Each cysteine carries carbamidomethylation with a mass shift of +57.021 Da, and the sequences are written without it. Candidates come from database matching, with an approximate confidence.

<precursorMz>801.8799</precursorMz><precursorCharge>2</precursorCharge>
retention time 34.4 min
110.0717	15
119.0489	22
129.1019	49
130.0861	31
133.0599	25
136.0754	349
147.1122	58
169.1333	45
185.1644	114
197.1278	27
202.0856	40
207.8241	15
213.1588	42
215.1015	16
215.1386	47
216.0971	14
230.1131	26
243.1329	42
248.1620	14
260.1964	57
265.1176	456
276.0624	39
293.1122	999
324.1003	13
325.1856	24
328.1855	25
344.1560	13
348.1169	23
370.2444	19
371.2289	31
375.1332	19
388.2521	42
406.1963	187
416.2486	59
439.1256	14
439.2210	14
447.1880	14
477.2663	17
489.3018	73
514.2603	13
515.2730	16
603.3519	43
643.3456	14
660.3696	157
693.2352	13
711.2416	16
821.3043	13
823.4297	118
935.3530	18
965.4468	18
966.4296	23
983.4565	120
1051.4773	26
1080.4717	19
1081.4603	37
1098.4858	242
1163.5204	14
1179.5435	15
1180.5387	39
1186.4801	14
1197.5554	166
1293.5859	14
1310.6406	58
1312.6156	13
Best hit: YEIVDCYGNTQLK (confidence 0.99)
Chemical formula: C70H107N17O24S | Precursor mass error: +3.5 ppm | Share of listed intensity explained: 86% | Bond coverage: 10 of 12 | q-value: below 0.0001 | Precursor neutral mass: 1601.745 Da | Residues whose order the peaks leave open: Y1-E2, G8-N9
Peak identities: 293.1122 b2+, 265.1176 a2+, 136.0754 immonium Y, 1098.4858 y9+, 406.1963 b3+, 1197.5554 y10+, 660.3696 y6+, 983.4565 y8+, 823.4297 y7+, 185.1644 internal-IV-CO, 489.3018 y4+, 1310.6406 y11+, 147.1122 y1+, 260.1964 y2+, 129.1019 y1-H2O+, 215.1386 internal-EI-CO, 243.1329 internal-EI, 388.2521 y3+, 213.1588 internal-IV, 276.0624 internal-DC, 1081.4603 y9-NH3+, 371.2289 y3-NH3+, 130.0861 y1-NH3+, 230.1131 internal-TQ, 328.1855 internal-IVD, 966.4296 y8-NH3+, 1080.4717 y9-H2O+, 370.2444 y3-H2O+, 375.1332 internal-VDC, 965.4468 y8-H2O+, 215.1015 internal-VD, 1179.5435 y10-H2O+, 643.3456 y6-NH3+, 439.1256 internal-DCY, 216.0971 internal-NT, 324.1003 internal-CY, 344.1560 internal-NTQ

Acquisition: The sample was digested using trypsin. The spectra come from Q Exactive, and fragmentation was by HCD.